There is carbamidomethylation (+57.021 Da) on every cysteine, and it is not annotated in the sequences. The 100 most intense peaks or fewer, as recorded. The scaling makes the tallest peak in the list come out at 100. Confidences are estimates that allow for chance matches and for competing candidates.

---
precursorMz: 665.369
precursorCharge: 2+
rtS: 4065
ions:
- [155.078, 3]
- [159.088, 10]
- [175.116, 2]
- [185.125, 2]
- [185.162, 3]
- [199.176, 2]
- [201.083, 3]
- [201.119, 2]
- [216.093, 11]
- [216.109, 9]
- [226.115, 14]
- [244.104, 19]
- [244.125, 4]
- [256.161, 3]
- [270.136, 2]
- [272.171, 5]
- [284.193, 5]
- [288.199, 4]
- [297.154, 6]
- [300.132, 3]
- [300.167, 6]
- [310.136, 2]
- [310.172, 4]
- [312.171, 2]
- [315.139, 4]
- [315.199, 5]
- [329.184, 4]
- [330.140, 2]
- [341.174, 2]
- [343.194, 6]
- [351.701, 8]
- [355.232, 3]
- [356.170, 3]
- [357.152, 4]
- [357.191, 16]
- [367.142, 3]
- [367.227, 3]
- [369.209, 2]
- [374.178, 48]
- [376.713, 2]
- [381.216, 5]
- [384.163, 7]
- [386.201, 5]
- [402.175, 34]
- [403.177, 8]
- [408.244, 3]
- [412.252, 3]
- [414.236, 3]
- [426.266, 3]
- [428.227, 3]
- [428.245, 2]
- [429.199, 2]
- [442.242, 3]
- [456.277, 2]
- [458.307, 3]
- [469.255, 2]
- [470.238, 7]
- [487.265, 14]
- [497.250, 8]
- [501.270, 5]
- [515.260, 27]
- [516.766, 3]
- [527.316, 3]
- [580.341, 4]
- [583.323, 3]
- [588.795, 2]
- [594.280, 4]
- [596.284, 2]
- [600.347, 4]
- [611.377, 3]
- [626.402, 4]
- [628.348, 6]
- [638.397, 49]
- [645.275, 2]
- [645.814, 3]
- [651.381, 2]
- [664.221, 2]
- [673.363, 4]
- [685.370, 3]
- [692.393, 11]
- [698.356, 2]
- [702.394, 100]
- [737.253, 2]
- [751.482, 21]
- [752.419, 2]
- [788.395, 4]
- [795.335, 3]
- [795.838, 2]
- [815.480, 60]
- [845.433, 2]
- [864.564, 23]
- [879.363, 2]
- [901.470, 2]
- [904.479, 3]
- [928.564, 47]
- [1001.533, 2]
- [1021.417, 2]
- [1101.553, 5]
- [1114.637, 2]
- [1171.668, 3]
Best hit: SAGWIIPM(ox)GILR (firm, 99%)
Formula: C61H100N16O15S
Monoisotopic mass: 1328.7275 Da
Explained intensity: 58%
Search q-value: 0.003
Precursor neutral mass: 1328.723 Da
Order not shown by the fragments: S1-A2, P7-M8, G9-I10
Peak labels:
175.116	y1
288.199	y2
351.701	y6(2+)
357.191	GWI internal
384.163	b4-H2O
402.175	b4
403.177	b4 isotope
408.244	y7(2+)
428.227	AGWI internal
456.277	y8-NH3(2+)
458.307	y4
487.265	a5
497.250	b5-H2O
515.260	b5
600.347	a6
628.348	b6
638.397	y6-CH4SO
685.370	y6-NH3
702.394	y6
751.482	y7-CH4SO
815.480	y7
864.564	y8-CH4SO
928.564	y8
1114.637	y9
1171.668	y10

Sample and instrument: Proteolytic enzyme: trypsin. The data come from impact II.